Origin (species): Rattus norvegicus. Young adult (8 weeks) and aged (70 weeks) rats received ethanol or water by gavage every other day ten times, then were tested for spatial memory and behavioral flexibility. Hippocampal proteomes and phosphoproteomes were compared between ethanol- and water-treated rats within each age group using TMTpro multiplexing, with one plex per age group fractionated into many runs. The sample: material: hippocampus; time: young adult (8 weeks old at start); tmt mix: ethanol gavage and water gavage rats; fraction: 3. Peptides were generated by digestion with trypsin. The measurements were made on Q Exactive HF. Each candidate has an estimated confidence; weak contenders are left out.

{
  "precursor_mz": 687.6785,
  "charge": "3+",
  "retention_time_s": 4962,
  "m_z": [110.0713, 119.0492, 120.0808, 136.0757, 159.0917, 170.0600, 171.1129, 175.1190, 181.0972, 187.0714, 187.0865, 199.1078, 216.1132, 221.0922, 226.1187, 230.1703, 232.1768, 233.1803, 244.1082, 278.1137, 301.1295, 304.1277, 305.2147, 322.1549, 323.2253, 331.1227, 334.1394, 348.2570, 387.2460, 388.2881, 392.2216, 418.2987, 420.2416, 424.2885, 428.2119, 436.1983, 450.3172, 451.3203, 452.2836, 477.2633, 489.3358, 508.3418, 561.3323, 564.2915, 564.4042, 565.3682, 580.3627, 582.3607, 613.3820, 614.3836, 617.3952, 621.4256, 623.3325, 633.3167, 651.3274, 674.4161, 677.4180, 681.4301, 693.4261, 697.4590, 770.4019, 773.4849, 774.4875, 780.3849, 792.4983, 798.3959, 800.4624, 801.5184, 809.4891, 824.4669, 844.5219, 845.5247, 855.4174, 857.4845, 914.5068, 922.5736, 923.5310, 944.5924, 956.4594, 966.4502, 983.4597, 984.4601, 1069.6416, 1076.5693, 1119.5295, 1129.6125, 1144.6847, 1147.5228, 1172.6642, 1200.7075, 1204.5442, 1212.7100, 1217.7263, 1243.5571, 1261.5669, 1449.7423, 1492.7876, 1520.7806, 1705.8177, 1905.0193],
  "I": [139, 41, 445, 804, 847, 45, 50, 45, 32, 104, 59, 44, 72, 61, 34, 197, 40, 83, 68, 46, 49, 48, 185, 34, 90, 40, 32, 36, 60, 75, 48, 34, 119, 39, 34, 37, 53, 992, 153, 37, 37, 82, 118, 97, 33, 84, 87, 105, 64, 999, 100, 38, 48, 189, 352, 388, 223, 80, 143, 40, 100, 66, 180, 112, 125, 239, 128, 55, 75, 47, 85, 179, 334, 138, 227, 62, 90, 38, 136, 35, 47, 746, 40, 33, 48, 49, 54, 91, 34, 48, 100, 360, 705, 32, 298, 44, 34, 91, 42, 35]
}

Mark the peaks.
imm F = 120.0808 | imm Y = 136.0757 | imm W = 159.0917 | internal-GE = 187.0714 | internal-GW-CO = 216.1132 | internal-YG = 221.0922 | internal-GW = 244.1082 | internal-YGG = 278.1137 | internal-GGW = 301.1295 | intact tag = 305.2147 | internal-FGE = 334.1394 | y3-NH3^2+ = 392.2216 | b1 = 420.2416 | y1 = 451.3203 | b2 = 477.2633 | b3 = 564.2915 | y2 = 614.3836 | a4 = 623.3325 | b4-H2O = 633.3167 | b4 = 651.3274 | a5 = 770.4019 | b5-H2O = 780.3849 | b5 = 798.3959 | y3 = 800.4624 | b6 = 855.4174 | y4 = 857.4845 | y5 = 914.5068 | a7 = 956.4594 | b7-H2O = 966.4502 | b7 = 984.4601 | a8 = 1119.5295 | b8 = 1147.5228 | b9 = 1204.5442 | b10-H2O = 1243.5571 | b10 = 1261.5669

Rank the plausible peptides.
[TMTpro]-DGSSFGEYGGWYK[TMTpro]
Certainty: 99%